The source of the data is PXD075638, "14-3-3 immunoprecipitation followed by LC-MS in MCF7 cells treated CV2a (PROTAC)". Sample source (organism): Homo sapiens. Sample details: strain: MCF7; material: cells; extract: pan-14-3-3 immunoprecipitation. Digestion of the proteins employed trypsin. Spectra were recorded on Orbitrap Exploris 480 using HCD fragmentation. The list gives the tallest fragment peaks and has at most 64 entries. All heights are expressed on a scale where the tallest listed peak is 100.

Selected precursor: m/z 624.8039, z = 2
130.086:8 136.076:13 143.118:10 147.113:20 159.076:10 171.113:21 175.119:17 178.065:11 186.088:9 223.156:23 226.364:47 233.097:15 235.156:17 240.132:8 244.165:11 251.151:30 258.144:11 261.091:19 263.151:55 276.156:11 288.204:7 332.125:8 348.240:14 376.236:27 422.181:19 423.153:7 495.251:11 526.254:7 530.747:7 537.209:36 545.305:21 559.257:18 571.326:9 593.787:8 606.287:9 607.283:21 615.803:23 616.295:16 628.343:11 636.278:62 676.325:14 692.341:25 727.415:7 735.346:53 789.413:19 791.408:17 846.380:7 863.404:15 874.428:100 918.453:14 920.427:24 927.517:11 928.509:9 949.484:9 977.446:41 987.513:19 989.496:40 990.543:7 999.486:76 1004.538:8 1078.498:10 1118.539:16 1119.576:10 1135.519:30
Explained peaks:
ion	m/z
y1	175.119
y3	422.181
y4	537.209
y5	636.278
y6	735.346
y7	863.404
y8	920.427
y9	977.446
y10	1078.498
y11	1135.519
b2	171.113
y7-NH3	846.380
y10-H2O++	530.747
y11-H2O++	559.257
a2	143.118
a3	244.165
prec-H2O++	615.803
prec-NH3++	616.295
Suggested sequence: IGTGGQVVDC[+57.0215]SR (confident)
Elemental formula: C49H85N17O19S; Calculated monoisotopic mass: 1247.5928 Da; Protein's organism: Homo sapiens; Measured neutral mass: 1247.593 Da; Residues the ladder does not order: C10-S11